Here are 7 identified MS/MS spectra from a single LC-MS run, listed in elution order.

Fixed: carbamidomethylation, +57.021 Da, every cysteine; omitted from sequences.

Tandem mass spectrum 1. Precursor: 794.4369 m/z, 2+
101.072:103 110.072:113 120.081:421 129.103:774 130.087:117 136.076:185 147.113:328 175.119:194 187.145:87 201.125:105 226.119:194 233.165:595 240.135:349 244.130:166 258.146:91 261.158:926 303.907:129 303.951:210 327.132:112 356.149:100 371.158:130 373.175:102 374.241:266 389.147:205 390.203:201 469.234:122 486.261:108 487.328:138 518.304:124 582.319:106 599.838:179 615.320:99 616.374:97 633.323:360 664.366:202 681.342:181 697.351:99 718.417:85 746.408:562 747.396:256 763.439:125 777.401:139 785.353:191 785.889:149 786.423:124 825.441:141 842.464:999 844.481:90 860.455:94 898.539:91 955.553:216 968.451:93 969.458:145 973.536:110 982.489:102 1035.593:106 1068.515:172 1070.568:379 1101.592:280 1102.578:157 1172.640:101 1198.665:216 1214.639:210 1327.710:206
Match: FLEKDIPEEILNK
Conf.: very strong, 99%
Intensity explained: 66%
From protein: Sulfotransferase 1 family member D1 (Sult1d1, Q3UZZ6)
Fragment assignments:
101.072 103 unassigned
110.072 113 unassigned
120.081 421 immonium F
129.103 774 y(1)-H2O
130.087 117 y(1)-NH3
136.076 185 unassigned
147.113 328 y(1)
175.119 194 unassigned
187.145 87 unassigned
201.125 105 unassigned
226.119 194 unassigned
233.165 595 a(2)
240.135 349 int. EK-H2O
244.130 166 y(2)-NH3
258.146 91 int. EK
261.158 926 b(2)
303.907 129 unassigned
303.951 210 unassigned
327.132 112 unassigned
356.149 100 int. PEE
371.158 130 unassigned
373.175 102 int. EKD
374.241 266 y(3)
389.147 205 unassigned
390.203 201 b(3)
469.234 122 int. IPEE
486.261 108 int. LEKD
487.328 138 y(4)
518.304 124 b(4)
582.319 106 int. PEEIL
599.838 179 y(10)^2+
615.320 99 b(5)-H2O
616.374 97 y(5)
633.323 360 b(5)
664.366 202 b(11)^2+
681.342 181 unassigned
697.351 99 unassigned
718.417 85 a(6)
746.408 562 b(6)
747.396 256 unassigned
763.439 125 unassigned
777.401 139 unassigned
785.353 191 unassigned
785.889 149 unassigned
786.423 124 unassigned
825.441 141 b(7)-H2O
842.464 999 y(7)
844.481 90 unassigned
860.455 94 unassigned
898.539 91 unassigned
955.553 216 y(8)
968.451 93 unassigned
969.458 145 unassigned
973.536 110 unassigned
982.489 102 unassigned
1035.593 106 unassigned
1068.515 172 unassigned
1070.568 379 y(9)
1101.592 280 unassigned
1102.578 157 unassigned
1172.640 101 unassigned
1198.665 216 y(10)
1214.639 210 b(10)
1327.710 206 b(11)

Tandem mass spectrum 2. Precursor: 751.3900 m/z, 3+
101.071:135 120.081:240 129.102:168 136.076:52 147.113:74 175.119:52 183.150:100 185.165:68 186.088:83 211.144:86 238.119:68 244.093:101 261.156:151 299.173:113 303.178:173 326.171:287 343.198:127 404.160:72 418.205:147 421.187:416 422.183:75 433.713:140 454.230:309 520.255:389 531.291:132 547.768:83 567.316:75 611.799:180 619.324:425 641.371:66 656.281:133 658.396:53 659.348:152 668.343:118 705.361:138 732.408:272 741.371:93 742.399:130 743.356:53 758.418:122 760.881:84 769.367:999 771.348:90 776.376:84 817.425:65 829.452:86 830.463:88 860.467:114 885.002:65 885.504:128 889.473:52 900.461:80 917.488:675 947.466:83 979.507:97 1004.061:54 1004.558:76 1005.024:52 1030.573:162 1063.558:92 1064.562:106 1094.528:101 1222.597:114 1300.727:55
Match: AVM[Oxidation]HSNIPLDQLGQIVVCNK
Conf.: very strong, 99%
Intensity explained: 70%
From protein: Mucin-2 (Muc2, Q80Z19)
Fragment assignments:
101.071 135 immonium Q
120.081 240 unassigned
129.102 168 y(1)-H2O
136.076 52 unassigned
147.113 74 y(1)
175.119 52 unassigned
183.150 100 int. IP-CO
185.165 68 unassigned
186.088 83 int. GQ
211.144 86 int. IP
238.119 68 unassigned
244.093 101 int. DQ
261.156 151 y(2)
299.173 113 int. QLG
303.178 173 unassigned
326.171 287 int. PLD
343.198 127 unassigned
404.160 72 y(3)-NH3
418.205 147 unassigned
421.187 416 y(3)
422.183 75 unassigned
433.713 140 b(8)^2+
454.230 309 int. PLDQ
520.255 389 y(4)
531.291 132 unassigned
547.768 83 b(10)^2+
567.316 75 int. PLDQL
611.799 180 b(11)^2+
619.324 425 y(5)
641.371 66 unassigned
656.281 133 b(6)
658.396 53 unassigned
659.348 152 unassigned
668.343 118 b(12)^2+
705.361 138 unassigned
732.408 272 y(6)
741.371 93 a(7)
742.399 130 y(13)^2+
743.356 53 unassigned
758.418 122 unassigned
760.881 84 b(14)^2+
769.367 999 b(7)
771.348 90 unassigned
776.376 84 unassigned
817.425 65 b(15)^2+
829.452 86 unassigned
830.463 88 unassigned
860.467 114 y(7)
885.002 65 unassigned
885.504 128 unassigned
889.473 52 unassigned
900.461 80 y(8)-NH3
917.488 675 y(8)
947.466 83 unassigned
979.507 97 b(9)
1004.061 54 unassigned
1004.558 76 unassigned
1005.024 52 unassigned
1030.573 162 y(9)
1063.558 92 unassigned
1064.562 106 unassigned
1094.528 101 b(10)
1222.597 114 b(11)
1300.727 55 unassigned

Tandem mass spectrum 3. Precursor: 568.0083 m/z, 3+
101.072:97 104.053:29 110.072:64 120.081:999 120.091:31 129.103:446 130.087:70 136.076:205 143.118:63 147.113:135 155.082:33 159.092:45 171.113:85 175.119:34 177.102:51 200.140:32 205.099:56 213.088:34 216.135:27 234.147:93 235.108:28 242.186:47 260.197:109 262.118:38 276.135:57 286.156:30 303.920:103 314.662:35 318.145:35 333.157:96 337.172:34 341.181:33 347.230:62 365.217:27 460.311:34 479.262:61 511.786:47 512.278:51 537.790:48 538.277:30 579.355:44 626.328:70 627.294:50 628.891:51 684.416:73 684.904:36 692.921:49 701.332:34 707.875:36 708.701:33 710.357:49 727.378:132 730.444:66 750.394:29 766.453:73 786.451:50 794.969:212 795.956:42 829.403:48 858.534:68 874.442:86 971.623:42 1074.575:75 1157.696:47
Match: LGFQVWLKNGVILSK
Conf.: very strong, 99%
Intensity explained: 64%
From protein: Transgelin (Tagln, P37804)
Fragment assignments:
101.072 97 immonium Q
104.053 29 unassigned
110.072 64 unassigned
120.081 999 immonium F
120.091 31 unassigned
129.103 446 y(1)-H2O
130.087 70 y(1)-NH3
136.076 205 unassigned
143.118 63 a(2)
147.113 135 y(1)
155.082 33 unassigned
159.092 45 immonium W
171.113 85 b(2)
175.119 34 unassigned
177.102 51 int. GF-CO
200.140 32 unassigned
205.099 56 int. GF
213.088 34 unassigned
216.135 27 y(2)-H2O
234.147 93 y(2)
235.108 28 unassigned
242.186 47 int. LK
260.197 109 unassigned
262.118 38 unassigned
276.135 57 int. FQ
286.156 30 int. VW
303.920 103 unassigned
314.662 35 unassigned
318.145 35 unassigned
333.157 96 int. GFQ
337.172 34 unassigned
341.181 33 unassigned
347.230 62 y(3)
365.217 27 unassigned
460.311 34 y(4)
479.262 61 unassigned
511.786 47 unassigned
512.278 51 unassigned
537.790 48 unassigned
538.277 30 unassigned
579.355 44 y(10)^2+
626.328 70 unassigned
627.294 50 unassigned
628.891 51 y(11)^2+
684.416 73 y(12)-NH3^2+
684.904 36 unassigned
692.921 49 y(12)^2+
701.332 34 unassigned
707.875 36 unassigned
708.701 33 unassigned
710.357 49 unassigned
727.378 132 unassigned
730.444 66 y(7)
750.394 29 unassigned
766.453 73 y(13)^2+
786.451 50 y(14)-NH3^2+
794.969 212 y(14)^2+
795.956 42 unassigned
829.403 48 unassigned
858.534 68 y(8)
874.442 86 unassigned
971.623 42 y(9)
1074.575 75 unassigned
1157.696 47 y(10)

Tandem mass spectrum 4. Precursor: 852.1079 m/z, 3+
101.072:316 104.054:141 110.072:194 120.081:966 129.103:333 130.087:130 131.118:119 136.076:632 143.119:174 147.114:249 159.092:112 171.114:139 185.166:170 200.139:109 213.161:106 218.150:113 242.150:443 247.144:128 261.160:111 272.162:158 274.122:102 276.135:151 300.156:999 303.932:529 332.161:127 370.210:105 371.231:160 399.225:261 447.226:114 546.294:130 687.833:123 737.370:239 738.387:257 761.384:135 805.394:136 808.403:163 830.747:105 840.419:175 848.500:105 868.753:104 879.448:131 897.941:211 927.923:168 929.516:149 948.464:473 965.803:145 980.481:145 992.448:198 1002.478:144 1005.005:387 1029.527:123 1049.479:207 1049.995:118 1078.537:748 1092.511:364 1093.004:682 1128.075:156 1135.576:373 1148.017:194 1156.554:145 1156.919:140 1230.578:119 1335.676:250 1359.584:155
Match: ADIVFLTDASWSIGDDNFNKVVK
Conf.: strong, 90%
Intensity explained: 42%
From protein: Collagen alpha-1(XII) chain (Col12a1, Q60847)
Fragment assignments:
101.072 316 unassigned
104.054 141 unassigned
110.072 194 unassigned
120.081 966 immonium F
129.103 333 y(1)-H2O
130.087 130 y(1)-NH3
131.118 119 unassigned
136.076 632 unassigned
143.119 174 int. IG-CO
147.114 249 y(1)
159.092 112 immonium W
171.114 139 int. IG
185.166 170 int. IV-CO
200.139 109 unassigned
213.161 106 int. IV
218.150 113 unassigned
242.150 443 unassigned
247.144 128 int. VF
261.160 111 int. FL
272.162 158 a(3)
274.122 102 unassigned
276.135 151 unassigned
300.156 999 b(3)
303.932 529 unassigned
332.161 127 unassigned
370.210 105 unassigned
371.231 160 a(4)
399.225 261 b(4)
447.226 114 unassigned
546.294 130 b(5)
687.833 123 unassigned
737.370 239 unassigned
738.387 257 unassigned
761.384 135 y(13)^2+
805.394 136 unassigned
808.403 163 unassigned
830.747 105 unassigned
840.419 175 y(15)^2+
848.500 105 y(7)
868.753 104 unassigned
879.448 131 unassigned
897.941 211 y(16)^2+
927.923 168 unassigned
929.516 149 unassigned
948.464 473 y(17)^2+
965.803 145 unassigned
980.481 145 unassigned
992.448 198 unassigned
1002.478 144 unassigned
1005.005 387 y(18)^2+
1029.527 123 unassigned
1049.479 207 unassigned
1049.995 118 unassigned
1078.537 748 unassigned
1092.511 364 unassigned
1093.004 682 unassigned
1128.075 156 y(20)^2+
1135.576 373 y(10)
1148.017 194 unassigned
1156.554 145 unassigned
1156.919 140 unassigned
1230.578 119 unassigned
1335.676 250 unassigned
1359.584 155 unassigned

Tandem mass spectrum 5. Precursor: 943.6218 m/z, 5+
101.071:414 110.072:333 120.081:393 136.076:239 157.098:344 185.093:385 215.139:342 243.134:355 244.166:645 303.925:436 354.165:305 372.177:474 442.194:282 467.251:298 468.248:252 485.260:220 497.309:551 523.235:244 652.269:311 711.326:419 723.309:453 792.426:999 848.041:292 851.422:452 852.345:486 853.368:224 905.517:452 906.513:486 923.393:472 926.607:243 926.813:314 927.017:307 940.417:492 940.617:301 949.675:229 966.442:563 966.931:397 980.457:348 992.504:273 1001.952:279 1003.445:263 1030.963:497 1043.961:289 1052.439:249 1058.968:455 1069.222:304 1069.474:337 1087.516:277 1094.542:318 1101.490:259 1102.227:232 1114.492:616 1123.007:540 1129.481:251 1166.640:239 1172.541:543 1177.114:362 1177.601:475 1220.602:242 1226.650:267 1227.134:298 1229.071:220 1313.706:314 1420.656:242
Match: SPQETYDVYCYVDHLDGDVFHITAPSKFTFEEAEAECTSR
Conf.: strong, 90%
Intensity explained: 24%
From protein: Versican core protein (Vcan, Q62059)
Fragment assignments:
101.071 414 immonium Q
110.072 333 immonium H
120.081 393 immonium F
136.076 239 immonium Y
157.098 344 a(2)
185.093 385 b(2)
215.139 342 unassigned
243.134 355 unassigned
244.166 645 unassigned
303.925 436 unassigned
354.165 305 unassigned
372.177 474 unassigned
442.194 282 b(4)
467.251 298 unassigned
468.248 252 unassigned
485.260 220 unassigned
497.309 551 unassigned
523.235 244 y(4)
652.269 311 y(5)
711.326 419 unassigned
723.309 453 y(6)
792.426 999 unassigned
848.041 292 unassigned
851.422 452 unassigned
852.345 486 y(7)
853.368 224 unassigned
905.517 452 unassigned
906.513 486 unassigned
923.393 472 y(8)
926.607 243 unassigned
926.813 314 unassigned
927.017 307 unassigned
940.417 492 unassigned
940.617 301 unassigned
949.675 229 unassigned
966.442 563 unassigned
966.931 397 unassigned
980.457 348 y(17)^2+
992.504 273 unassigned
1001.952 279 unassigned
1003.445 263 unassigned
1030.963 497 y(18)^2+
1043.961 289 unassigned
1052.439 249 y(9)
1058.968 455 unassigned
1069.222 304 unassigned
1069.474 337 unassigned
1087.516 277 y(19)^2+
1094.542 318 unassigned
1101.490 259 unassigned
1102.227 232 unassigned
1114.492 616 unassigned
1123.007 540 unassigned
1129.481 251 unassigned
1166.640 239 unassigned
1172.541 543 unassigned
1177.114 362 unassigned
1177.601 475 unassigned
1220.602 242 unassigned
1226.650 267 unassigned
1227.134 298 unassigned
1229.071 220 unassigned
1313.706 314 unassigned
1420.656 242 unassigned

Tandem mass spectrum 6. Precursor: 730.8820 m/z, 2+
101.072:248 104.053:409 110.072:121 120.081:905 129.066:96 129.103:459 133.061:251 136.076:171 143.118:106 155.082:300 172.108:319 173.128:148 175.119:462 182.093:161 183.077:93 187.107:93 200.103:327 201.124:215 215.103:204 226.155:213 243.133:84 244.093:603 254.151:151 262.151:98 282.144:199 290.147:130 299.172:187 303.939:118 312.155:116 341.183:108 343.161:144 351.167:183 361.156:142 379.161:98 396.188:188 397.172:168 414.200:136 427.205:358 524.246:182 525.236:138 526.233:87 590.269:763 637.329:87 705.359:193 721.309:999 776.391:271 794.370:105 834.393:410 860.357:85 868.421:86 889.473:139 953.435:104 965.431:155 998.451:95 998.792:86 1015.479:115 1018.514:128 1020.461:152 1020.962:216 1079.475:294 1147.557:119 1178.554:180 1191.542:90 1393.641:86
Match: SLLEELASQLDSR
Conf.: strong, 90%
Intensity explained: 15%
From protein: Golgin subfamily A member 4 (Golga4, Q91VW5)
Fragment assignments:
101.072 248 immonium Q
104.053 409 unassigned
110.072 121 unassigned
120.081 905 unassigned
129.066 96 unassigned
129.103 459 unassigned
133.061 251 unassigned
136.076 171 unassigned
143.118 106 unassigned
155.082 300 unassigned
172.108 319 unassigned
173.128 148 a(2)
175.119 462 y(1)
182.093 161 unassigned
183.077 93 unassigned
187.107 93 unassigned
200.103 327 unassigned
201.124 215 b(2)
215.103 204 unassigned
226.155 213 unassigned
243.133 84 unassigned
244.093 603 unassigned
254.151 151 unassigned
262.151 98 y(2)
282.144 199 unassigned
290.147 130 unassigned
299.172 187 unassigned
303.939 118 unassigned
312.155 116 unassigned
341.183 108 unassigned
343.161 144 unassigned
351.167 183 unassigned
361.156 142 unassigned
379.161 98 unassigned
396.188 188 unassigned
397.172 168 unassigned
414.200 136 unassigned
427.205 358 unassigned
524.246 182 unassigned
525.236 138 unassigned
526.233 87 unassigned
590.269 763 unassigned
637.329 87 unassigned
705.359 193 y(6)
721.309 999 unassigned
776.391 271 y(7)
794.370 105 unassigned
834.393 410 unassigned
860.357 85 unassigned
868.421 86 unassigned
889.473 139 y(8)
953.435 104 unassigned
965.431 155 unassigned
998.451 95 unassigned
998.792 86 unassigned
1015.479 115 unassigned
1018.514 128 y(9)
1020.461 152 unassigned
1020.962 216 unassigned
1079.475 294 unassigned
1147.557 119 y(10)
1178.554 180 unassigned
1191.542 90 unassigned
1393.641 86 unassigned
Likely co-fragmented peptide: QAVDQISSGFFSPKDPDCFKDVVNMLMYHDR, 5+, precursor 730.14. Ions: b(2) 200.10, y(2) 290.15, b(3) 299.17, b(4) 414.20, y(3) 427.21, y(4) 590.27, y(5) 721.31, y(6) 834.39, y(7) 965.43, y(8) 1079.48

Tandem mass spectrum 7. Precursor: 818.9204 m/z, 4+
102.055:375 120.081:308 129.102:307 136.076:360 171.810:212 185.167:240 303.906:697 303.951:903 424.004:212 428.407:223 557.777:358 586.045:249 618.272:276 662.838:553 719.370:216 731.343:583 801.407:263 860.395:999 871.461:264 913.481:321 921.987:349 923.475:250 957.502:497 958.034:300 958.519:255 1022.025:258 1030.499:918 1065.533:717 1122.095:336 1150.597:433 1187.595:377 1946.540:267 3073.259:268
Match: RSMENIELGLSEAQVMLALASHLSTVESEK
Conf.: strong, 90%
Intensity explained: 51%
From protein: Kinesin light chain 4 (Klc4, Q9DBS5)
Fragment assignments:
102.055 375 immonium E
120.081 308 unassigned
129.102 307 y(1)-H2O
136.076 360 unassigned
171.810 212 unassigned
185.167 240 unassigned
303.906 697 unassigned
303.951 903 unassigned
424.004 212 unassigned
428.407 223 unassigned
557.777 358 unassigned
586.045 249 unassigned
618.272 276 b(5)
662.838 553 unassigned
719.370 216 unassigned
731.343 583 b(6)
801.407 263 unassigned
860.395 999 b(7)
871.461 264 unassigned
913.481 321 y(17)-NH3^2+
921.987 349 y(17)^2+
923.475 250 unassigned
957.502 497 y(18)^2+
958.034 300 unassigned
958.519 255 unassigned
1022.025 258 y(19)^2+
1030.499 918 b(9)
1065.533 717 y(20)^2+
1122.095 336 y(21)^2+
1150.597 433 y(22)^2+
1187.595 377 y(11)
1946.540 267 unassigned
3073.259 268 unassigned

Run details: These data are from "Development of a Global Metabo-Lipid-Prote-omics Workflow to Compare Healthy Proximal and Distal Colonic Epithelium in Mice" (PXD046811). Organism: Mus musculus. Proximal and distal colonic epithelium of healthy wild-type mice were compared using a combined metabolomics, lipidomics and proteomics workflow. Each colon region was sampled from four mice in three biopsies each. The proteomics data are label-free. Sample conditions: genotype: wild type; health: healthy. The proteins were cleaved with trypsin. The mass spectrometer used was Q Exactive HF-X, with HCD as the fragmentation method.